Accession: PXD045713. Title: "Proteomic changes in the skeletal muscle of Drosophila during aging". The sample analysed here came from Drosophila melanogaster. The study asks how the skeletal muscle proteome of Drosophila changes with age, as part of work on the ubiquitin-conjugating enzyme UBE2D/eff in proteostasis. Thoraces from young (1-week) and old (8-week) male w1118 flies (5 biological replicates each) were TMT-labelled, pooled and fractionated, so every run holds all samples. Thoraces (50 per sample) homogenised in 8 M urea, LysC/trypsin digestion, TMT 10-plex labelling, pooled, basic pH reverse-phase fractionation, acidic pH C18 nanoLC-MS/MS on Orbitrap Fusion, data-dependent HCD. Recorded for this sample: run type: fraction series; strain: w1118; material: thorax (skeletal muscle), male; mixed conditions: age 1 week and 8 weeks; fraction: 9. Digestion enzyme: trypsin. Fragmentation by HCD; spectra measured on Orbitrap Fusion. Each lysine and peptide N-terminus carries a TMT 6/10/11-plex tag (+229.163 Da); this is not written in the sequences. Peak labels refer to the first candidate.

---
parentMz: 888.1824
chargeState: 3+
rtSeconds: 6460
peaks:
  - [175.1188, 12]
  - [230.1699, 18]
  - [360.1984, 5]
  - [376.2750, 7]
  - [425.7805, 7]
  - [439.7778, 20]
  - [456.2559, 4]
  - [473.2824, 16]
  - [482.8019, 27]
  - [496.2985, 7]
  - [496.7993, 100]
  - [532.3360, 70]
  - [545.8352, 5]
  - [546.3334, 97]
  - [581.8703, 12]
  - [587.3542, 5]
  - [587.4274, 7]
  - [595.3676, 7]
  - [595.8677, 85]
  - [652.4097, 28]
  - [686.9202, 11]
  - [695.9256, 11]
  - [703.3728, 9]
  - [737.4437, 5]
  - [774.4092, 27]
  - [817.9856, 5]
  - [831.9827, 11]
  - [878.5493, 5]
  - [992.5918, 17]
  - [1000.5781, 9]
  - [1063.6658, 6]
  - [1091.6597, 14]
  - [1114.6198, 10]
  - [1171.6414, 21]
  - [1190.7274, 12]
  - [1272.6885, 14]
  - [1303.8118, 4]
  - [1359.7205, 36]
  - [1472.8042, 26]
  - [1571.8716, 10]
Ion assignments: y1 (175.12), y3 (360.20), y4 (473.28), y6 (703.37), y7 (774.41), y9 (1000.58), y10 (1114.62), y11 (1171.64), y12 (1272.69), y13 (1359.72), y14 (1472.80), y15 (1571.87), b1 (587.43), b3 (878.55), b3 2+ (439.78), b4 (992.59), b4 2+ (496.80), b5 (1091.66), b5 2+ (546.33), b6 (1190.73), b6 2+ (595.87), b7 (1303.81), b7 2+ (652.41), b8 2+ (695.93), b11 2+ (831.98), y4-NH3 (456.26), b6-NH3 2+ (587.35), b8-H2O 2+ (686.92), b9-H2O 2+ (737.44), a5 (1063.67), cleaved tag (230.17)
Assignment: KYQNVVISTGNIIATELGQR - near certain
Share of listed intensity explained: 82% | Order not shown by the fragments: Y2-Q3, T15-E16, G18-Q19